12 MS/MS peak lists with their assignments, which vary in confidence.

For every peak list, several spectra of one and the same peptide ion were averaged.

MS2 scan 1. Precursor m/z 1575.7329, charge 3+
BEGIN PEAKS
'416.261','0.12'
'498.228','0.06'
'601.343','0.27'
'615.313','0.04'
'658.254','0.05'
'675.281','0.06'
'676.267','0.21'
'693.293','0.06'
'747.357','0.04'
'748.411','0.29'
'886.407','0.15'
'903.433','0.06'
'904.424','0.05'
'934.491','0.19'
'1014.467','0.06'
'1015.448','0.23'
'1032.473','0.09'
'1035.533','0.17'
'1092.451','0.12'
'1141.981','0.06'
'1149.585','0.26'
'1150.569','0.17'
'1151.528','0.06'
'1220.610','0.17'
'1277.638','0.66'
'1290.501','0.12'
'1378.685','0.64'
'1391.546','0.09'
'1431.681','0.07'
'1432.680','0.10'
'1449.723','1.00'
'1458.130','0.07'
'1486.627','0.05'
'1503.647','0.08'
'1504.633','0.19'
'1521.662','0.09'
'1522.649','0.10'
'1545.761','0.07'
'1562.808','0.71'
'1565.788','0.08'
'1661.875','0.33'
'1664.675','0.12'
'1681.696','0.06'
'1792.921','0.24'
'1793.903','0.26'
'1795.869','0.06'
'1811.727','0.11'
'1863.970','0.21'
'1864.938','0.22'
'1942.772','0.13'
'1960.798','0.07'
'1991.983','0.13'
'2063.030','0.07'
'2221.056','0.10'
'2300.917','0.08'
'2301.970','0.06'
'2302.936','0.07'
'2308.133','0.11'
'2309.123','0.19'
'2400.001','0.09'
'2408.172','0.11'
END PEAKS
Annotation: y4 at 416.261, y6 at 601.343, y7 at 748.411, y8 at 934.491, y9 at 1035.533, y10 at 1149.585, y11 at 1220.610, y12 at 1277.638, y13 at 1378.685, y14 at 1449.723, y15 at 1562.808, y16 at 1661.875, y17 at 1792.921, y18 at 1863.970, y19 at 1991.983, y20 at 2063.030, y23 at 2308.133, b8 at 904.424, b13 at 1522.649, b16 at 1960.798, y14-NH3 at 1432.680, y15-NH3 at 1545.761, b6-H2O at 676.267, b8-H2O at 886.407, b9-H2O at 1015.448, b11-H2O at 1290.501, b12-H2O at 1391.546, b13-H2O at 1504.633, b14-H2O at 1664.675, b15-H2O at 1811.727, b16-H2O at 1942.772, b20-NH3 at 2301.970, b21-H2O at 2400.001, b27-H2O++ at 1458.130, y17 isotope at 1793.903, b20-NH3 isotope at 2302.936, y23 isotope at 2309.123
Assignment: QPEHSN[Deamidated]PLEC[Carbamidomethyl]DTLC[Carbamidomethyl]FMGTTVVSGTAQAMVIATGANTWFGQLAGR 0.50; QPEHSNPLEC[Carbamidomethyl]DTLC[Carbamidomethyl]FMGTTVVSGTAQ[Deamidated]AMVIATGANTWFGQLAGR 0.40
Localization is not certain.
Protein's organism: Escherichia coli

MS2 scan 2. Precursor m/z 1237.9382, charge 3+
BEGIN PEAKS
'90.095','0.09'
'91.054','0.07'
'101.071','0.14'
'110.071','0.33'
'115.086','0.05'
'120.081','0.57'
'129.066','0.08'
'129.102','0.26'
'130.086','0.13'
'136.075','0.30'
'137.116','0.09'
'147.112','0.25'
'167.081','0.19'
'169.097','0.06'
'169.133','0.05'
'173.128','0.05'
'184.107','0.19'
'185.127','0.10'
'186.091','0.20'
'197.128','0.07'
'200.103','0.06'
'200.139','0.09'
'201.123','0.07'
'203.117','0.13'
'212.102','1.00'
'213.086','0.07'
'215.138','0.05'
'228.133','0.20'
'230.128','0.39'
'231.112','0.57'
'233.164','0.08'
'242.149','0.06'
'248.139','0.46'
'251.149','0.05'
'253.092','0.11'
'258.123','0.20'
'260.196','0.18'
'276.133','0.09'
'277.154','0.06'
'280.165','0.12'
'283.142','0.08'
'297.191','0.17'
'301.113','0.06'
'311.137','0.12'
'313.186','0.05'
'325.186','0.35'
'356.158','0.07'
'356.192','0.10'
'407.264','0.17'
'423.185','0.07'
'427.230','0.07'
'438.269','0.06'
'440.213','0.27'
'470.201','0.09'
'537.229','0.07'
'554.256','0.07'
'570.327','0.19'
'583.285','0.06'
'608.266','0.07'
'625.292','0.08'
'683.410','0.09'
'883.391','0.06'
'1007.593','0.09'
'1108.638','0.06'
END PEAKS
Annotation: y1 at 147.112, y2 at 260.196, y3 at 407.264, y4 at 570.327, y5 at 683.410, y8 at 1007.593, y9 at 1108.638, b2 at 276.133, y1-H2O at 129.102, y1-NH3 at 130.086, y4-NH3++ at 277.154, b2-H2O at 258.123, b3-NH3 at 356.158, b4-NH3 at 470.201, b5-NH3 at 583.285, b8-H2O at 883.391, a1 at 101.071, a2 at 248.139, int(PNI) at 325.186, int(PNIL) at 438.269, int(PNID) at 440.213, immonium H at 110.071, immonium F at 120.081, immonium Y at 136.075
Assignment: QFPNIDN[Deamidated]AYM[Oxidation]ELGTN[Deamidated]RADAVLHDTPNILYFIK 0.40; QFPN[Deamidated]IDNAYM[Oxidation]ELGTN[Deamidated]RADAVLHDTPNILYFIK 0.40; QFPN[Deamidated]IDN[Deamidated]AYM[Oxidation]ELGTNRADAVLHDTPNILYFIK 0.05
Localization is not certain.
Protein's organism: Escherichia coli

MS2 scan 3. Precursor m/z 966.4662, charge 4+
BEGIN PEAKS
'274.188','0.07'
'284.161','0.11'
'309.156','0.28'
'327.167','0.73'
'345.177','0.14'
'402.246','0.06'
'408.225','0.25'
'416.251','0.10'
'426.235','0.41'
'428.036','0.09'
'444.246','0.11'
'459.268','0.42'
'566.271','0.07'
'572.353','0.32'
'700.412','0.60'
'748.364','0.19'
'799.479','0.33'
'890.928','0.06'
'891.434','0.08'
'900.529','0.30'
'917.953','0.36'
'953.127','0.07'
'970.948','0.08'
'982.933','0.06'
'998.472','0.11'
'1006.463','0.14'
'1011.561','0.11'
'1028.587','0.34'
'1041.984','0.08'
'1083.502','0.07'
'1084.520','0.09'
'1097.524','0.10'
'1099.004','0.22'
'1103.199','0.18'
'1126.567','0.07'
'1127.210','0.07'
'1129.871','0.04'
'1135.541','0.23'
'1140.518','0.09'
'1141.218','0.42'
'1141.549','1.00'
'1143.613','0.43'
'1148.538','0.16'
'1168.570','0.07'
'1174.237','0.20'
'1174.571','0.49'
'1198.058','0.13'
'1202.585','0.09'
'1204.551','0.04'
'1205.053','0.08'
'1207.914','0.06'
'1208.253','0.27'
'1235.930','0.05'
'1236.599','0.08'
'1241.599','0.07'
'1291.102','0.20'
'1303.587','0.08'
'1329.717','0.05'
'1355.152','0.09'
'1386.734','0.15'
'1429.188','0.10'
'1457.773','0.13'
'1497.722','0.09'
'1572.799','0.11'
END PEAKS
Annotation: y2 at 274.188, y3 at 402.246, y4 at 459.268, y5 at 572.353, y6 at 700.412, y7 at 799.479, y8 at 900.529, y9 at 1028.587, y10 at 1143.613, y12 at 1329.717, y13 at 1386.734, y14 at 1457.773, y15 at 1572.799, b33+++ at 1135.541, y9-NH3 at 1011.561
Assignment: PTT[Phospho]VN[Deamidated]GGTVHFKGEVVNAAC[Carbamidomethyl]AVDAGSVDQTVQLGQVR 0.35; PT[Phospho]TVN[Deamidated]GGTVHFKGEVVNAAC[Carbamidomethyl]AVDAGSVDQTVQLGQVR 0.30; PTTVN[Deamidated]GGT[Phospho]VHFKGEVVNAAC[Carbamidomethyl]AVDAGSVDQTVQLGQVR 0.15; PT[Phospho]TVNGGTVHFKGEVVN[Deamidated]AAC[Carbamidomethyl]AVDAGSVDQTVQLGQVR 0.10
Localization is not certain.

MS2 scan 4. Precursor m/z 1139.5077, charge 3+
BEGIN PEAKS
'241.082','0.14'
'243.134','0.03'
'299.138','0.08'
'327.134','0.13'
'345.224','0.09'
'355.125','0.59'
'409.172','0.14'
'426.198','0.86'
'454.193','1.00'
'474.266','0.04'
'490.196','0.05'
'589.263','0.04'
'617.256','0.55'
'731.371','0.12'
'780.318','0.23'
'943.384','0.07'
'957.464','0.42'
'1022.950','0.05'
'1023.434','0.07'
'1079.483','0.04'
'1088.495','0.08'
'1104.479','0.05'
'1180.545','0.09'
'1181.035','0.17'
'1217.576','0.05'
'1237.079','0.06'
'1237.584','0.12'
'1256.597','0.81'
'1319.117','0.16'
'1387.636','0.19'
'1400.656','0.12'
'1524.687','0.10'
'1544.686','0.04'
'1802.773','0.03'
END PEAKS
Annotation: y3 at 345.224, y4 at 474.266, y7 at 731.371, y9 at 957.464, y10 at 1088.495, y12 at 1256.597, y13 at 1387.636, y14 at 1524.687, y16 at 1802.773, y18++ at 1023.434, y21++ at 1181.035, y22++ at 1237.584, y23++ at 1319.117, y24++ at 1400.656, b2 at 241.082, b3 at 355.125, b4 at 454.193, b5 at 617.256, b6 at 780.318, b7 at 943.384, a3 at 327.134, a4 at 426.198, a5 at 589.263, int(YYY) at 490.196
Assignment: Q[Gln->pyro-Glu]ENVYYYITTLNEN[Deamidated]YHMPAMPEGAEEGIR 0.75; Q[Gln->pyro-Glu]ENVYYYITTLN[Deamidated]ENYHMPAMPEGAEEGIR 0.25
Localization is not certain.
Protein's organism: Escherichia coli

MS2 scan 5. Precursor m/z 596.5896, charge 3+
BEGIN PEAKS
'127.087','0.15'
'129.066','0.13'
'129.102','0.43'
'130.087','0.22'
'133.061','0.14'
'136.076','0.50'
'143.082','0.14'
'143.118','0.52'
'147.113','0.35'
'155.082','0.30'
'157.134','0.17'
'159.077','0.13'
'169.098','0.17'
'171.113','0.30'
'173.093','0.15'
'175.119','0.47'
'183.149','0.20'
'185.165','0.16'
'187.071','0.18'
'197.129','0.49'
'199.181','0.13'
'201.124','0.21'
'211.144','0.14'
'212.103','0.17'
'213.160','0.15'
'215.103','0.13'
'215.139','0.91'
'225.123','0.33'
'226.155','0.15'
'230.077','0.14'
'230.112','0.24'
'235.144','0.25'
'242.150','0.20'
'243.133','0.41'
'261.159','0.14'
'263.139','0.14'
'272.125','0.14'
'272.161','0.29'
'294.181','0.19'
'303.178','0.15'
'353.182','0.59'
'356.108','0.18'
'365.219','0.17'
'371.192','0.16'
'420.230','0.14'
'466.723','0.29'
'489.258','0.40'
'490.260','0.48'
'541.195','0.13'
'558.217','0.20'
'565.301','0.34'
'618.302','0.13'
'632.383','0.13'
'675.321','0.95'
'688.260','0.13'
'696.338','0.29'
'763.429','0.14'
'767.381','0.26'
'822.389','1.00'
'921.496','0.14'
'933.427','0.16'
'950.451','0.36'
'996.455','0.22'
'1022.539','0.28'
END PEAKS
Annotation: y1 at 147.113, y2 at 294.181, y3 at 365.219, y5 at 565.301, y6 at 696.338, y7 at 767.381, y9 at 996.455, b5 at 558.217, y1-H2O at 129.102, y1-NH3 at 130.087, b3-NH3 at 356.108, b5-NH3 at 541.195, b6-NH3 at 688.260, a2 at 230.112
Assignment: QEDANFSN[Deamidated]NAMAEAFK 0.50; QEDANFSNN[Deamidated]AMAEAFK 0.45
Localization is not certain.
Protein's organism: Escherichia coli

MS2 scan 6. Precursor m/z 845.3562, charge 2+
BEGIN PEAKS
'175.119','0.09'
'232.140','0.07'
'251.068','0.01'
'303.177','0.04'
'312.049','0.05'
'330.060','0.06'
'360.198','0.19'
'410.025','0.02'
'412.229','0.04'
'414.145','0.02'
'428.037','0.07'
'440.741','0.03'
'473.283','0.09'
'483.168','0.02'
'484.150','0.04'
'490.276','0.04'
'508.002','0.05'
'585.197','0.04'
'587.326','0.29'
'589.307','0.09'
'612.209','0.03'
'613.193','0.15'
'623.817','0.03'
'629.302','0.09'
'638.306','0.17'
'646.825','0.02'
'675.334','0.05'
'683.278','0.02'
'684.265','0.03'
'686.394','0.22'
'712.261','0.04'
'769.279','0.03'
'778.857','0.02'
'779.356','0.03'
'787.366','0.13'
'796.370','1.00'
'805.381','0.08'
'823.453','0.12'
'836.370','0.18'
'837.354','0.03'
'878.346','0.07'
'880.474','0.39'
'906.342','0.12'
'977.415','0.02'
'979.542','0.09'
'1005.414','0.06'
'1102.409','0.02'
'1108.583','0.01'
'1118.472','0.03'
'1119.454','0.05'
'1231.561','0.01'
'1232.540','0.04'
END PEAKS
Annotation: y1 at 175.119, y2 at 232.140, y3 at 303.177, y4 at 360.198, y5 at 473.283, y6 at 587.326, y7 at 686.394, y8 at 823.453, y8++ at 412.229, y9 at 880.474, y9++ at 440.741, y10 at 979.542, y10++ at 490.276, y11 at 1108.583, y12-H3PO4++ at 589.307, y13-H3PO4++ at 646.825, y14-H3PO4++ at 675.334, b5-H3PO4 at 484.150, b6-H3PO4 at 613.193, b7-H3PO4 at 712.261, b8-H3PO4 at 769.279, b9-H3PO4 at 906.342, b10-H3PO4 at 1005.414, b11-H3PO4 at 1119.454, b12-H3PO4 at 1232.540, precursor-H3PO4++ at 796.370
Assignment: Q[Gln->pyro-Glu]MGN[Deamidated]S[Phospho]EVGHVNLGAGR 0.99
Bond coverage: 11 of 15
Protein's organism: Escherichia coli
Order taken from the database: Q1-S5

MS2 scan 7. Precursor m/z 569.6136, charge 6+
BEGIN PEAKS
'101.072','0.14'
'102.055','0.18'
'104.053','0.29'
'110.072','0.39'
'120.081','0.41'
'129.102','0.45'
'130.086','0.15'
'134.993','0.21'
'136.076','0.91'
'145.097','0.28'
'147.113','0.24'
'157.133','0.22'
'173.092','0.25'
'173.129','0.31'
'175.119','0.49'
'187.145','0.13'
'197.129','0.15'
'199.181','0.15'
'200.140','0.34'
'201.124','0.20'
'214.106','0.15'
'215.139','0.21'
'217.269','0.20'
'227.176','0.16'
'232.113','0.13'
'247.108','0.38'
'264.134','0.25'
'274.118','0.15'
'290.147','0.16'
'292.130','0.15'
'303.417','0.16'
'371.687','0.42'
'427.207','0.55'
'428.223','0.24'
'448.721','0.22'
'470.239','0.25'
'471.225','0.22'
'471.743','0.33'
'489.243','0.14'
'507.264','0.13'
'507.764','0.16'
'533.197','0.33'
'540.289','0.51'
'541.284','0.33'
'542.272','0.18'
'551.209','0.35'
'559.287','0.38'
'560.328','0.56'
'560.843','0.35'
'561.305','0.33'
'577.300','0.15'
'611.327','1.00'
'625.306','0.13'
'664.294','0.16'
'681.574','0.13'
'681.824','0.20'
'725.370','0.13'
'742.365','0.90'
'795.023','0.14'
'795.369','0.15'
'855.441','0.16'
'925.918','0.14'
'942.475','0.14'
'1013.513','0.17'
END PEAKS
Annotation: y1 at 175.119, y2 at 290.147, y3 at 427.207, y3++ at 214.106, y4 at 540.289, y5 at 611.327, y6 at 742.365, y6++ at 371.687, y7 at 855.441, y7++ at 428.223, y8 at 942.475, y8++ at 471.743, y9 at 1013.513, y9++ at 507.264, y19+++ at 795.023, b2 at 292.130, b5 at 577.300, b2-H2O at 274.118, b4-NH3 at 489.243, b5-H2O at 559.287, a1 at 101.072, a2 at 264.134, int(TA-CO) at 145.097, int(TA) at 173.092, int(SL-CO) at 173.129, int(IT-CO) at 187.145, int(IT-H2O) at 197.129, int(II-CO) at 199.181, int(SL) at 201.124, int(IT) at 215.139, int(II) at 227.176, immonium E at 102.055, immonium M at 104.053, immonium H at 110.072, immonium Y at 136.076, y9++ isotope at 507.764, y4 isotope at 541.284, y19+++ isotope at 795.369
Assignment: QYITALNIIHYM[Oxidation]HDKYSYEASLMALHDR 0.90
Bond coverage: 12 of 27
Protein's organism: Escherichia coli
Order taken from the database: Q1-Y2, I3-A5, L6-I9, H10-E19

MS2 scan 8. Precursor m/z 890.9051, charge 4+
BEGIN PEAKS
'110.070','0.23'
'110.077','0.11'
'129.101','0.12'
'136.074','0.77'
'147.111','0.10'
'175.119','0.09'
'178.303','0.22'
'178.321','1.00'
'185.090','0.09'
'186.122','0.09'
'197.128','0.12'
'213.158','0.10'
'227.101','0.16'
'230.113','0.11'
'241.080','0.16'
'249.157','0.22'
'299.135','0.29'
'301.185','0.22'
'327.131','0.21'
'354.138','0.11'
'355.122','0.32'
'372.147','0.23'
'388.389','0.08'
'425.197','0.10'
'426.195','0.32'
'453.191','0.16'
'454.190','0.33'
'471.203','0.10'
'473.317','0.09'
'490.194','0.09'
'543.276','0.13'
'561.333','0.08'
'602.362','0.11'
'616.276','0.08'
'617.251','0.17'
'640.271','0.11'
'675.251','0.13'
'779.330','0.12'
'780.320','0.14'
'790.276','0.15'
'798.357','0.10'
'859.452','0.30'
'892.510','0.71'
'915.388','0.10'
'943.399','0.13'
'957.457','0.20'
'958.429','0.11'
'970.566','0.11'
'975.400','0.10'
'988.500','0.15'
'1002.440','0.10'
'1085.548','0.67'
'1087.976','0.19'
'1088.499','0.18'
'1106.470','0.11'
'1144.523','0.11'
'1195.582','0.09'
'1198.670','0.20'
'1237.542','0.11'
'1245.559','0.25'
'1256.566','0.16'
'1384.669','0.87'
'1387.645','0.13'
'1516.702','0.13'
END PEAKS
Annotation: y1 at 147.111, y4 at 473.317, y5 at 602.362, y8 at 859.452, y9 at 988.500, y10 at 1085.548, y10++ at 543.276, y13 at 1384.669, b2 at 241.080, b3 at 355.122, b4 at 454.190, b5 at 617.251, b6 at 780.320, y1-H2O at 129.101, a3 at 327.131, a4 at 426.195, int(HM[Oxidation]PA) at 453.191, int(YYY) at 490.194, immonium H at 110.070, immonium Y at 136.074
Assignment: Q[Gln->pyro-Glu]ENVYYYITTLNEN[Deamidated]YHM[Oxidation]PAMPEGAEEGIRK 0.50; Q[Gln->pyro-Glu]ENVYYYITTLN[Deamidated]ENYHM[Oxidation]PAMPEGAEEGIRK 0.40
Localization is not certain.
Protein's organism: Escherichia coli

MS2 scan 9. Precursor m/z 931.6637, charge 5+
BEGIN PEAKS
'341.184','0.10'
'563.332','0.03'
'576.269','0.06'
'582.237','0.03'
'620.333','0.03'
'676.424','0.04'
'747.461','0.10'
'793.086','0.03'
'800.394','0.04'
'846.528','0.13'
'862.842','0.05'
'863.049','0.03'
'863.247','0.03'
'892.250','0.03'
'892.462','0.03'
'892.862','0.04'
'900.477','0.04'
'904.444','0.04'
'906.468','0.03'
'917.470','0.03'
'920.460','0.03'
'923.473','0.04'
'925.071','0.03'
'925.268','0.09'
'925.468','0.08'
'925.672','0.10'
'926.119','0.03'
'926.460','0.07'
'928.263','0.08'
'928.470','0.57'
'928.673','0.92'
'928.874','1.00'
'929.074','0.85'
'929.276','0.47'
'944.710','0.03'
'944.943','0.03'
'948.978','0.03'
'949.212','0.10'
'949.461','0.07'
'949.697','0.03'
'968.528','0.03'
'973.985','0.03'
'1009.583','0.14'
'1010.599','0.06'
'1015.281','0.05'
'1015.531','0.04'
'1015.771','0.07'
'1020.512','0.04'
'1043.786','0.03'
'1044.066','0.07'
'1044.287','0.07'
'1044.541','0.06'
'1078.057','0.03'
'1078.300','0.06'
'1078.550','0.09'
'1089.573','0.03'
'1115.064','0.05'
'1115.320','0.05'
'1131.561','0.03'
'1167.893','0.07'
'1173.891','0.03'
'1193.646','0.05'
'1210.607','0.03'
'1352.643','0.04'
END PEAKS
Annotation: y4 at 563.332, y5 at 676.424, y6 at 747.461, y7 at 846.528, y8 at 1009.583, y20+++ at 793.086, b5 at 582.237, precursor-NH3^5 at 928.263, y8 isotope at 1010.599
Assignment: Q[Gln->pyro-Glu]AFHDASFM[Oxidation]LRPAHQQQVADILRDPEASENDKYVALQFLR 0.60

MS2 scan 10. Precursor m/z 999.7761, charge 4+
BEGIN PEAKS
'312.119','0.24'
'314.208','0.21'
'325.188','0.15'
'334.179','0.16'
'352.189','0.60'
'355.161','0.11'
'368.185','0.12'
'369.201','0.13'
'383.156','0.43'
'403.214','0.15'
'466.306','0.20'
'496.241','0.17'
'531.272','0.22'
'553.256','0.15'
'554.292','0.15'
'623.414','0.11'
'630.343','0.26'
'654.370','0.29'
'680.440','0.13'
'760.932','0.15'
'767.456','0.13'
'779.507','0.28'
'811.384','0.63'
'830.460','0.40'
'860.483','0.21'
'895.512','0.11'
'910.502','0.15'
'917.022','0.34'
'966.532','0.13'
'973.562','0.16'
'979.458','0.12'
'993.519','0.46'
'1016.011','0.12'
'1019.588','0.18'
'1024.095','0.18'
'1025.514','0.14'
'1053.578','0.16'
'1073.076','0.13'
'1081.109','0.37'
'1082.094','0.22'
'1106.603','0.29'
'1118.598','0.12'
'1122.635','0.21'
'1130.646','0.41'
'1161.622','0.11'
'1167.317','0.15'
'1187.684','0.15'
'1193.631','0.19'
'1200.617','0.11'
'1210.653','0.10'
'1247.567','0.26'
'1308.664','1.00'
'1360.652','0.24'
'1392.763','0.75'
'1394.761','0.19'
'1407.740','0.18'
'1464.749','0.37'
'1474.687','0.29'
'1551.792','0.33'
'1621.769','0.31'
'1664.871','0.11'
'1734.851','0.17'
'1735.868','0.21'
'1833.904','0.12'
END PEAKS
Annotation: y3 at 369.201, y6 at 654.370, y7 at 767.456, y8 at 895.512, y10 at 1053.578, y13 at 1392.763, y14++ at 760.932, y16++ at 860.483, y17++ at 917.022, y18++ at 973.562, y19++ at 1024.095, y22++ at 1187.684, b3 at 312.119, b4 at 383.156, b5 at 496.241, b6 at 553.256, b14 at 1247.567, b15 at 1360.652, y20-NH3++ at 1073.076, y21-NH3++ at 1122.635, a4 at 355.161
Assignment: Q[Gln->pyro-Glu]EAALGAGAAHSEALN[Deamidated]FIVN[Deamidated]TILAQKPELSAQLTAIGHR 0.99
Bond coverage: 18 of 38
Protein's organism: Escherichia coli
Order taken from the database: Q1-A3, A7-A14, N16-F17, I18-N20, A24-Q25, P27-L29, S30-A31, T34-I36, G37-R39

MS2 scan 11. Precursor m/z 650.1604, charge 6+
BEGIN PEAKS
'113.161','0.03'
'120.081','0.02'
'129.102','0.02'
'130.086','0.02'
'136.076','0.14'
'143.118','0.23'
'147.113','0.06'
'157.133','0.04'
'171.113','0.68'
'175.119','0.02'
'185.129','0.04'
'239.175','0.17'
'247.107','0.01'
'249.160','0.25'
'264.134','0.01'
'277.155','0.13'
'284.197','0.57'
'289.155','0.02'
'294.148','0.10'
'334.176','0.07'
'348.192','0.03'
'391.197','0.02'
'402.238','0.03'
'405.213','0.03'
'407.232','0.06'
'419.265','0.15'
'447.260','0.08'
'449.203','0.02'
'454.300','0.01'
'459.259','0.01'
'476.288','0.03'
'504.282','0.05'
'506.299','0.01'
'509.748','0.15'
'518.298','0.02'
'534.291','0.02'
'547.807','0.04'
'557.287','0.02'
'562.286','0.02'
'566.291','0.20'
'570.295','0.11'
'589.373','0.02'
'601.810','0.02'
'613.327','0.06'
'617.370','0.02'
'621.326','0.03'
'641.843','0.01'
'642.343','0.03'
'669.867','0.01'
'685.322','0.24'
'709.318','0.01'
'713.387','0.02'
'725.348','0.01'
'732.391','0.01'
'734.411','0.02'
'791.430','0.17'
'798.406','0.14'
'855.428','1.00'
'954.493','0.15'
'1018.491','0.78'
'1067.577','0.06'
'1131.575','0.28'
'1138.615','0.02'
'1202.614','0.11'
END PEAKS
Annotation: y1 at 175.119, y9++ at 547.807, y10++ at 613.327, y11++ at 669.867, y12++ at 713.387, b3 at 405.213, a2 at 264.134, immonium Y at 136.076
Assignment: QYITALNIIHYM[Oxidation]HDKYSYEASLMALHDRDVIR 0.60

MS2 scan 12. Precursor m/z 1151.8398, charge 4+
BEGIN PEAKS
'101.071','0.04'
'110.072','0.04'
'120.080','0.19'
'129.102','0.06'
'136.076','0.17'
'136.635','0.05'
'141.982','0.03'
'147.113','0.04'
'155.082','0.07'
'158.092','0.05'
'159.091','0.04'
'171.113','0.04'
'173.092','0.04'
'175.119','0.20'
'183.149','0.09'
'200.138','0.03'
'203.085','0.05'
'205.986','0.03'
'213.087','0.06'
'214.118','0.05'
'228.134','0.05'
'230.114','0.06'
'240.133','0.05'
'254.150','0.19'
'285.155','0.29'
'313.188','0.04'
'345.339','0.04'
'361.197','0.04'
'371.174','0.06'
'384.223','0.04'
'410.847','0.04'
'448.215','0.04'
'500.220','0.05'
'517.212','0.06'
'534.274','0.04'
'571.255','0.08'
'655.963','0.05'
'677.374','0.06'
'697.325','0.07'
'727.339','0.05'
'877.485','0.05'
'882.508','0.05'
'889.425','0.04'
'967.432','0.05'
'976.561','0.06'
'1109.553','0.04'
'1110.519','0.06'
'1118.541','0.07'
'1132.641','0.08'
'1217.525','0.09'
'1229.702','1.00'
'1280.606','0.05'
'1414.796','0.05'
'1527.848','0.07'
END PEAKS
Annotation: y1 at 175.119, y6 at 677.374, y8 at 877.485, y9 at 976.561, y11 at 1132.641, y12 at 1229.702, y15 at 1527.848, b3 at 285.155, b4 at 384.223, b7-H2O at 697.325, b10-H2O at 967.432, b21-NH3++ at 1110.519, a1 at 101.071, a2 at 158.092, int(PG) at 155.082, int(GL) at 171.113, int(IN-CO) at 200.138, int(AM) at 203.085, int(DP) at 213.087, int(NV) at 214.118, int(IN) at 228.134, int(PGV) at 254.150, immonium H at 110.072, immonium F at 120.080
Assignment: QGVVTDN[Deamidated]GNVILDVHGM[Oxidation]EILDPIAMEN[Deamidated]AINAIPGVVTVGLFANR 0.25; QGVVTDN[Deamidated]GNVILDVHGM[Oxidation]EILDPIAMENAIN[Deamidated]AIPGVVTVGLFANR 0.05; QGVVTDNGN[Deamidated]VILDVHGM[Oxidation]EILDPIAMEN[Deamidated]AINAIPGVVTVGLFANR 0.05; QGVVTDN[Deamidated]GN[Deamidated]VILDVHGM[Oxidation]EILDPIAMENAINAIPGVVTVGLFANR 0.05
Localization is not certain.

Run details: The sample was prepared from Escherichia coli. Ion dissociation was performed by HCD.